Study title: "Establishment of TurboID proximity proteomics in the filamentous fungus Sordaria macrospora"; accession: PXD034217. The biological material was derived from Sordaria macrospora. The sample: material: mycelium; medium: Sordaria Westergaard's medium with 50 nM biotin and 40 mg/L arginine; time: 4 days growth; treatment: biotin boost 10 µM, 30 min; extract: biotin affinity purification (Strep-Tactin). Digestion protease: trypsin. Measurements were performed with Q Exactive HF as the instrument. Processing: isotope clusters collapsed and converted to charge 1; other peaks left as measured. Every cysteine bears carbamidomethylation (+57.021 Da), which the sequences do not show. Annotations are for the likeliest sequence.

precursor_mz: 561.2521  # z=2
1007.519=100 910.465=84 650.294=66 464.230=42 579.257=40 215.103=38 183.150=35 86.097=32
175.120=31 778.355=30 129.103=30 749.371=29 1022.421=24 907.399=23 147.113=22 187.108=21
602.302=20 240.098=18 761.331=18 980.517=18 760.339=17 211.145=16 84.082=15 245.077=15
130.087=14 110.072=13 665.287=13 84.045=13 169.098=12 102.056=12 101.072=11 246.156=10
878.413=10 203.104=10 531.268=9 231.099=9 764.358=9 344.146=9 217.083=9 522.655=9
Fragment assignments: 650.294 [y6], 464.230 [y4], 579.257 [y5], 215.103 [b2], 175.120 [y1], 778.355 [y7], 1022.421 [y9], 907.399 [y8], 187.108 [a2], 761.331 [y7-NH3], 760.339 [y7-H2O], 84.045 [immonium E-H2O], 102.056 [immonium E], 101.072 [immonium Q], 246.156 [y2], 344.146 [b3]
Peptide: VDEQADSMAR
Match probability: 99%
Theoretical neutral mass: 1120.4819 Da | Explained intensity: 42% | Cleavages seen: 8 of 9 | Protein: Glycosyl transferase family 1 domain-containing protein (SMACR_05699, A0A8S8ZNX9) | Residues: 334-343 | Organism: Sordaria macrospora | Residues the ladder does not order: S7-M8